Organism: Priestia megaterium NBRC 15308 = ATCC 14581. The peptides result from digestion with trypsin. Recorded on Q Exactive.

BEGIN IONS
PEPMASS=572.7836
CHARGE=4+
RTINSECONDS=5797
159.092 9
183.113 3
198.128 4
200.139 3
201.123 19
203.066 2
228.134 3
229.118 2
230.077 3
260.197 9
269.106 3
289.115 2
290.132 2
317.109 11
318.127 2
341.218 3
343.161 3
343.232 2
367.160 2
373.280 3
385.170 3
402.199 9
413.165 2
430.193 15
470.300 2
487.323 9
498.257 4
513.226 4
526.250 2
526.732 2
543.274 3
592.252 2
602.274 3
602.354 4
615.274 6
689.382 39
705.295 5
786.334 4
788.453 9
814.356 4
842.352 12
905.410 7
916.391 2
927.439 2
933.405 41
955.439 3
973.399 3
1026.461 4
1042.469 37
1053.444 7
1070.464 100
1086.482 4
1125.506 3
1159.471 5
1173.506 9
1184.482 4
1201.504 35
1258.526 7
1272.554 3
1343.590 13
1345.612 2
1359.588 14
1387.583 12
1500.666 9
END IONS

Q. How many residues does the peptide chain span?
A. It contains 19 residues.

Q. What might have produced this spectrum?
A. DLDRDNGFHMWIVSDNLLK (almost certain, 99%)

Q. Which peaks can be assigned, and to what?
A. 260.20: y2 | 373.28: y3 | 487.32: y4 | 602.35: y5 | 689.38: y6 | 788.45: y7 | 229.12: b2 | 615.27: b5 | 786.33: b7 | 933.41: b8 | 1070.46: b9 | 1201.50: b10 | 1387.58: b11 | 1500.67: b12 | 470.30: y4-NH3 | 1053.44: b9-NH3 | 526.73: b9-H2O(2+) | 1184.48: b10-NH3 | 592.25: b10-H2O(2+) | 201.12: a2 | 905.41: a8 | 1042.47: a9 | 1173.51: a10 | 1359.59: a11 | 200.14: int NL-CO | 203.07: int SD | 228.13: int NL | 230.08: int DN | 269.11: int HM | 290.13: int MW-CO | 317.11: int SDN | 318.13: int MW | 341.22: int NLL | 343.16: int DNL | 430.19: int SDNL | 159.09: immonium W

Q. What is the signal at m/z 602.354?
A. It is y5 at m/z 602.354: the last 5 residues (DNLLK), charge 1+.